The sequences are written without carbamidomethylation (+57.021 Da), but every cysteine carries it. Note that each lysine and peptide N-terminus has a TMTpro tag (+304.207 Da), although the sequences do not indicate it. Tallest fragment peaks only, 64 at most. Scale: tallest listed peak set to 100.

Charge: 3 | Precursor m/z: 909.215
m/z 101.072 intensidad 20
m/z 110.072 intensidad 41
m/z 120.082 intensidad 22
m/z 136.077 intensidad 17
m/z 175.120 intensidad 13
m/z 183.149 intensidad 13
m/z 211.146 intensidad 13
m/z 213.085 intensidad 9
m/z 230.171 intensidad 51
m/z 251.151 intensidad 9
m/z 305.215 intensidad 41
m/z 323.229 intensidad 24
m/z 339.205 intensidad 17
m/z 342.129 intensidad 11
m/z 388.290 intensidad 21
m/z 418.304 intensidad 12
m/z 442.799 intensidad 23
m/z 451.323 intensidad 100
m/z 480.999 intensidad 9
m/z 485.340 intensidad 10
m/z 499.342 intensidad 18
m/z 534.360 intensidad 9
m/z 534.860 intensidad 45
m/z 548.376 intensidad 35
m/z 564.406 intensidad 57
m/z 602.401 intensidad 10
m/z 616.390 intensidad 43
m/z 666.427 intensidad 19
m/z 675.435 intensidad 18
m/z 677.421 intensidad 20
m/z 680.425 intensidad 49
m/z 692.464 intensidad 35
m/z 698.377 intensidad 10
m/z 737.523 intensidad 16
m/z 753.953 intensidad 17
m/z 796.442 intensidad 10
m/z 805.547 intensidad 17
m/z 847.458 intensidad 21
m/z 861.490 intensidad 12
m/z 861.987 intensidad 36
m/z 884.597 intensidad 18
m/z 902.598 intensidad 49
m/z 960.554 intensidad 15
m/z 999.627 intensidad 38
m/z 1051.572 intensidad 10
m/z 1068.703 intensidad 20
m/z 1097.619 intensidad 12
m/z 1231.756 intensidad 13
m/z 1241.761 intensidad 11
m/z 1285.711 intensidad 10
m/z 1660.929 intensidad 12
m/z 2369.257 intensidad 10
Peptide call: KFIAYQFTDTPLQIK
Match probability: 0.99
Chemical formula: C111[13C]21H208N22[15N]6O32
Explained intensity: 60%
Backbone bonds with an ion: 13 of 14
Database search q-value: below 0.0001
Labelled peaks:
m/z 101.072 intensidad 20 (Imm-Q)
m/z 110.072 intensidad 41 (unassigned)
m/z 120.082 intensidad 22 (Imm-F)
m/z 136.077 intensidad 17 (Imm-Y)
m/z 175.120 intensidad 13 (unassigned)
m/z 183.149 intensidad 13 (internal PL-CO)
m/z 211.146 intensidad 13 (internal PL)
m/z 213.085 intensidad 9 (unassigned)
m/z 230.171 intensidad 51 (unassigned)
m/z 251.151 intensidad 9 (unassigned)
m/z 305.215 intensidad 41 (intact tag)
m/z 323.229 intensidad 24 (unassigned)
m/z 339.205 intensidad 17 (internal PLQ)
m/z 342.129 intensidad 11 (unassigned)
m/z 388.290 intensidad 21 (unassigned)
m/z 418.304 intensidad 12 (unassigned)
m/z 442.799 intensidad 23 (b2 2+)
m/z 451.323 intensidad 100 (y1)
m/z 480.999 intensidad 9 (unassigned)
m/z 485.340 intensidad 10 (unassigned)
m/z 499.342 intensidad 18 (b3 2+)
m/z 534.360 intensidad 9 (unassigned)
m/z 534.860 intensidad 45 (b4 2+)
m/z 548.376 intensidad 35 (unassigned)
m/z 564.406 intensidad 57 (y2)
m/z 602.401 intensidad 10 (unassigned)
m/z 616.390 intensidad 43 (b5 2+)
m/z 666.427 intensidad 19 (unassigned)
m/z 675.435 intensidad 18 (y3-NH3)
m/z 677.421 intensidad 20 (unassigned)
m/z 680.425 intensidad 49 (b6 2+)
m/z 692.464 intensidad 35 (y3)
m/z 698.377 intensidad 10 (unassigned)
m/z 737.523 intensidad 16 (b1)
m/z 753.953 intensidad 17 (b7 2+)
m/z 796.442 intensidad 10 (unassigned)
m/z 805.547 intensidad 17 (y4)
m/z 847.458 intensidad 21 (unassigned)
m/z 861.490 intensidad 12 (unassigned)
m/z 861.987 intensidad 36 (b9 2+)
m/z 884.597 intensidad 18 (b2)
m/z 902.598 intensidad 49 (y5)
m/z 960.554 intensidad 15 (unassigned)
m/z 999.627 intensidad 38 (unassigned)
m/z 1051.572 intensidad 10 (unassigned)
m/z 1068.703 intensidad 20 (b4)
m/z 1097.619 intensidad 12 (unassigned)
m/z 1231.756 intensidad 13 (b5)
m/z 1241.761 intensidad 11 (unassigned)
m/z 1285.711 intensidad 10 (unassigned)
m/z 1660.929 intensidad 12 (unassigned)
m/z 2369.257 intensidad 10 (unassigned)

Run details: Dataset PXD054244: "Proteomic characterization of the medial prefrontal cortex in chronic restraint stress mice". Organism(s): Mus musculus. Conditions of this sample: material: medial prefrontal cortex. Proteins were proteolysed with trypsin. Note that the instrument was Orbitrap Fusion Lumos.